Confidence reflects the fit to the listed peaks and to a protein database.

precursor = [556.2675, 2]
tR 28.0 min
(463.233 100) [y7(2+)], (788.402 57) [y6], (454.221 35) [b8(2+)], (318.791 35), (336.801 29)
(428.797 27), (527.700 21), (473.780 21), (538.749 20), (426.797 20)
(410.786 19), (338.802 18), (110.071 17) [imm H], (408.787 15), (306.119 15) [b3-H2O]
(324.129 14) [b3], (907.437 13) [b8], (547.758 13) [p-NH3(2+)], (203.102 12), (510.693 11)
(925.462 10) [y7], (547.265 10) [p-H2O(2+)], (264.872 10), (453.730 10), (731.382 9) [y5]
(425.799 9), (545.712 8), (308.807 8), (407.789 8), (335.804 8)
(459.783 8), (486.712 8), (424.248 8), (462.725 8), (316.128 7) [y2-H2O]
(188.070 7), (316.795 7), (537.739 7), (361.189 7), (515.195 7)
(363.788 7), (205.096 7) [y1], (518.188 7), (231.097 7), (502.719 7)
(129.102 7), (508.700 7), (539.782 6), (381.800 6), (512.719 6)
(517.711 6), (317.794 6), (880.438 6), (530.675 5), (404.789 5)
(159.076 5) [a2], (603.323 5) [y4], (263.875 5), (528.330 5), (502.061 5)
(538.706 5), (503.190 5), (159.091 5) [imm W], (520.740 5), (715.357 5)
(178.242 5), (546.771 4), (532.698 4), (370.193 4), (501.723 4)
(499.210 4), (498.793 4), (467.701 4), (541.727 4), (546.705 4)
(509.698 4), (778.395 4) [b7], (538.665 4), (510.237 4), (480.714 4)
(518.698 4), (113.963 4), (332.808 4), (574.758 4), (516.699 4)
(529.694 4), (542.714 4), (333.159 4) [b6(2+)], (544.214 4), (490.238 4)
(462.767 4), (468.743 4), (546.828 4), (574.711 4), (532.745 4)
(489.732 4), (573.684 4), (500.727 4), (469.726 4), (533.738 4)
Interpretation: GEHGQRIEW, probability 99%
PTMs: none | Calculated monoisotopic mass: 1110.5207 Da | Error: -0.2 ppm | Bond coverage: 7 of 8 | Organism: Homo sapiens | Measured neutral mass: 1110.520 Da

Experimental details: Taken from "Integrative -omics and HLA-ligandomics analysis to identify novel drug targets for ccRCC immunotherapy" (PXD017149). organism=Homo sapiens. The sample: material: tumor tissue; clinical group: clear cell renal cell carcinoma; extract: HLA class I peptides (W6/32 immunoprecipitation). No enzymatic digestion preceded the measurement of these peptides. Fragmentation was carried out by HCD, with LTQ Orbitrap as the instrument.